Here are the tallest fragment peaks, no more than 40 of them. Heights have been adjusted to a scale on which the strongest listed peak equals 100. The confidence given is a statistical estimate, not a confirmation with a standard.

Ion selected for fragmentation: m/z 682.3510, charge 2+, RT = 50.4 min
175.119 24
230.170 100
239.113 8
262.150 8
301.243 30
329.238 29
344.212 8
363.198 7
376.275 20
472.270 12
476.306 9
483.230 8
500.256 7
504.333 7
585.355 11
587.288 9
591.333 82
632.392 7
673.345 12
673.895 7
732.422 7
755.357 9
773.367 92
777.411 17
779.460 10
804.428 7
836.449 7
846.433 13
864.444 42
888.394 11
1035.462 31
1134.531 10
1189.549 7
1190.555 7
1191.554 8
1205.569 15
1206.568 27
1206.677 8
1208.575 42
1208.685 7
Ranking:
1. (tmt)-VFDWSHTSR (0.99)
Mods: a TMT 6/10/11-plex tag on the N-terminus; Error: -0.7 ppm; Matched intensity: 71%; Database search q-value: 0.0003; From protein: ATPase family AAA domain-containing protein 3A homolog (bor, Q9VEX6); Protein positions: 401-409; Precursor neutral mass: 1362.687 Da; Order not fixed by the main ion series: none
Annotated peaks:
y1	175.119
intact tag	230.170
internal HT	239.113
y2	262.150
a1	301.243
b1	329.238
y3	363.198
b2	476.306
y4-NH3	483.230
y4	500.256
y5	587.288
b3	591.333
parent-H2O 2+	673.345
y6-H2O	755.357
y6	773.367
b4	777.411
a5	836.449
b5-H2O	846.433
b5	864.444
y7	888.394
y8	1035.462
Probably co-isolated: (tmt)-NQLFQQK(tmt), charge 2, m/z 682.41; its peaks: y1 376.275, b2 472.270, y2 504.333, b3 585.355, y3 632.392, b4 732.422, y4 779.460

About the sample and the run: Sample source (organism): Drosophila melanogaster. Recorded for this sample: run type: fraction series; strain: w1118; material: thorax (skeletal muscle), male; mixed conditions: age 1 week and 8 weeks; fraction: 4. The protein sample was treated with trypsin for digestion. Fragmentation was carried out by HCD, with Orbitrap Fusion as the instrument.